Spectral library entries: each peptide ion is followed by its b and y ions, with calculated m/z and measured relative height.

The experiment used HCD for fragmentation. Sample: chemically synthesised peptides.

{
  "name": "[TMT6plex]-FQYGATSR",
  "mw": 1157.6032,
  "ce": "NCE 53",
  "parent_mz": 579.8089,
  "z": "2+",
  "peak_list": [[175.119,100,"y(1)"],[262.151,24,"y(2)"],[363.199,7,"y(3)"],[377.239,89,"b(1)"],[434.236,4,"y(4)"],[491.257,9,"y(5)"],[505.297,95,"b(2)"],[654.321,4,"y(6)"],[668.361,16,"b(3)"],[725.382,20,"b(4)"],[782.379,1,"y(7)"],[796.419,3,"b(5)"]]
}

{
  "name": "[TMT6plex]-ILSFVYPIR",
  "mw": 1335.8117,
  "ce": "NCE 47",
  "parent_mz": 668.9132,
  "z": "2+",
  "peak_list": [[175.119,100,"y(1)"],[288.203,4,"y(2)"],[343.254,63,"b(1)"],[385.256,36,"y(3)"],[456.338,36,"b(2)"],[543.370,86,"b(3)"],[548.319,17,"y(4)"],[647.388,7,"y(5)"],[690.439,79,"b(4)"],[789.507,43,"b(5)"],[794.456,6,"y(6)"],[881.488,14,"y(7)"],[952.570,6,"b(6)"],[994.572,16,"y(8)"]]
}

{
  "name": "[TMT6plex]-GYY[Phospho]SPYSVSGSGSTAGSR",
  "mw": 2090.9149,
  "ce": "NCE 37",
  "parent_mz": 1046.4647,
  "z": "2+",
  "peak_list": [[175.119,62,"y(1)"],[262.151,13,"y(2)"],[287.192,98,"b(1)"],[319.172,20,"y(3)"],[390.210,32,"y(4)"],[450.255,100,"b(2)"],[491.257,20,"y(5)"],[578.289,17,"y(6)"],[635.311,23,"y(7)"],[693.285,54,"b(3)"],[722.343,18,"y(8)"],[779.364,34,"y(9)"],[780.317,69,"b(4)"],[866.396,63,"y(10)"],[877.369,6,"b(5)"],[965.465,29,"y(11)"],[1040.433,36,"b(6)"],[1052.497,45,"y(12)"],[1127.465,12,"b(7)"],[1215.560,15,"y(13)"],[1226.533,10,"b(8)"],[1312.613,87,"y(14)"],[1399.645,40,"y(15)"],[1805.738,6,"y(17)"],[1917.811,10,"b(17)"]]
}

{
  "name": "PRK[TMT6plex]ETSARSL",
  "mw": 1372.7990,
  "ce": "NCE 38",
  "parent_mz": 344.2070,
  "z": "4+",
  "peak_list": [[127.584,8,"b(2)++"],[132.102,10,"y(1)"],[204.478,2,"b(3)+++"],[219.134,17,"y(2)"],[247.492,7,"b(4)+++"],[254.161,43,"b(2)"],[306.213,32,"b(3)++"],[370.734,61,"b(4)++"],[374.222,7,"y(8)+++"],[375.235,44,"y(3)"],[385.898,10,"b(8)+++"],[421.258,8,"b(5)++"],[446.272,100,"y(4)"],[464.774,5,"b(6)++"],[500.293,4,"b(7)++"],[533.304,69,"y(5)"],[560.830,3,"y(8)++"],[634.352,8,"y(6)"]]
}

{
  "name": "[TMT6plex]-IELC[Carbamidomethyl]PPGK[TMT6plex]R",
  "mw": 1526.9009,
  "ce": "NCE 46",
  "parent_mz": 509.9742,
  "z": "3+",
  "peak_list": [[175.119,25,"y(1)"],[343.254,28,"b(1)"],[343.729,3,"y(4)++"],[392.256,12,"y(5)++"],[472.297,100,"b(2)"],[528.813,4,"y(7)++"],[585.381,37,"b(3)"],[589.398,3,"y(3)"],[593.334,7,"y(8)++"],[686.451,11,"y(4)"],[745.412,14,"b(4)"],[783.504,23,"y(5)"],[943.534,8,"y(6)"],[996.539,1,"b(7)"],[1056.619,4,"y(7)"],[1185.661,3,"y(8)"]]
}

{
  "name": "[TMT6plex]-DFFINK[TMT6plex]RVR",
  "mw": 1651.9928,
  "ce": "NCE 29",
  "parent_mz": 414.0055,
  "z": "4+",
  "peak_list": [[175.119,27,"y(1)"],[263.187,3,"y(4)+++"],[274.187,6,"y(2)"],[301.201,2,"y(5)+++"],[338.896,4,"y(6)+++"],[345.197,47,"b(1)"],[387.919,4,"y(7)+++"],[394.277,3,"y(4)++"],[430.288,15,"y(3)"],[436.942,100,"y(8)+++"],[451.298,25,"y(5)++"],[460.612,36,"b(7)+++"],[492.266,66,"b(2)"],[493.634,25,"b(8)+++"],[507.840,17,"y(6)++"],[581.375,4,"y(7)++"],[612.363,3,"b(6)++"],[639.334,44,"b(3)"],[654.909,3,"y(8)++"],[752.418,3,"b(4)"]]
}

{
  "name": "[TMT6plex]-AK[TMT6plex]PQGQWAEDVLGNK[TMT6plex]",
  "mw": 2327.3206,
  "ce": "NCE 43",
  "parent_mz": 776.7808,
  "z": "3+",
  "peak_list": [[301.207,30,"b(1)"],[329.736,24,"b(2)++"],[376.276,53,"y(1)"],[378.263,3,"b(3)++"],[442.292,23,"b(4)++"],[470.803,31,"b(5)++"],[490.319,27,"y(2)"],[534.832,85,"b(6)++"],[547.340,100,"y(3)"],[627.872,30,"b(7)++"],[658.465,45,"b(2)"],[660.424,56,"y(4)"],[663.390,25,"b(8)++"],[727.911,14,"b(9)++"],[759.493,27,"y(5)"],[785.425,51,"b(10)++"],[834.959,5,"b(11)++"],[874.520,14,"y(6)"],[883.577,10,"b(4)"],[940.598,8,"b(5)"],[1003.562,13,"y(7)"],[1068.657,14,"b(6)"],[1074.599,9,"y(8)"],[1260.679,3,"y(9)"]]
}